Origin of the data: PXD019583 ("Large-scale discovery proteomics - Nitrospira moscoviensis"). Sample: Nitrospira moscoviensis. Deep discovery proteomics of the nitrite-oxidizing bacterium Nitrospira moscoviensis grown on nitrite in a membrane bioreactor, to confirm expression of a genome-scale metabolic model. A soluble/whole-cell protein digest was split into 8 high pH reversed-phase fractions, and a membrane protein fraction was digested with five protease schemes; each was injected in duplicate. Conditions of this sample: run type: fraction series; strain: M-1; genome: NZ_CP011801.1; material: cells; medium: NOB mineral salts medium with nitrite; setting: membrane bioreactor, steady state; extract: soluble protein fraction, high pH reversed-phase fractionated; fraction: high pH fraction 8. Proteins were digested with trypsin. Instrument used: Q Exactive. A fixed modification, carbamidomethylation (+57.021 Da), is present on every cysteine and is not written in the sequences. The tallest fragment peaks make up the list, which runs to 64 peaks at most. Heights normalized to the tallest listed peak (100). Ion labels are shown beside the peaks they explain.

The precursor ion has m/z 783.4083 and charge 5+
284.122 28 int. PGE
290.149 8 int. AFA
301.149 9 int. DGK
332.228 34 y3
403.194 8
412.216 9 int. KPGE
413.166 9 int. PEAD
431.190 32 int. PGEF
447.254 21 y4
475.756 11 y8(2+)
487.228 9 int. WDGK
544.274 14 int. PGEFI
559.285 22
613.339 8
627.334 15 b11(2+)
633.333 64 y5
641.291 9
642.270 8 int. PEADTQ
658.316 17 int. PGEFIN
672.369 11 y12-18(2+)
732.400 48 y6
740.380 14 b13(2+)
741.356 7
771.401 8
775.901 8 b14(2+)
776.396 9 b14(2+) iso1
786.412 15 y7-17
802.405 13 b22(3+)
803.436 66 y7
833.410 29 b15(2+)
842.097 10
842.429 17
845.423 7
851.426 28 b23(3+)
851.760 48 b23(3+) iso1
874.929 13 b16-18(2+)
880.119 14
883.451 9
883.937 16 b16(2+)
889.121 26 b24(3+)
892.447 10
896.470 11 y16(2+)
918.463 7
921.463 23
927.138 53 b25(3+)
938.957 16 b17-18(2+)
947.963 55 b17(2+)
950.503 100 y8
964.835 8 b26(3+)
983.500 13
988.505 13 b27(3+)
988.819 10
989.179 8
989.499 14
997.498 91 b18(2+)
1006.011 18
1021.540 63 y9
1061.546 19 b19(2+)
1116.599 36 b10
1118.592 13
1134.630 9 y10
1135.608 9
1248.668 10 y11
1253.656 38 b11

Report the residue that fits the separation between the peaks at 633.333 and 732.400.
Observed difference: 99.067. Matching residue: valine (V). Residue mass: 99.068.

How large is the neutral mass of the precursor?
(m/z − 1.00728) × 5 = 3912.005 Da.

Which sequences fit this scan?
* VVFSRPLTTDHPEADTQVKPGEFINIAFAVWDGKK	0.99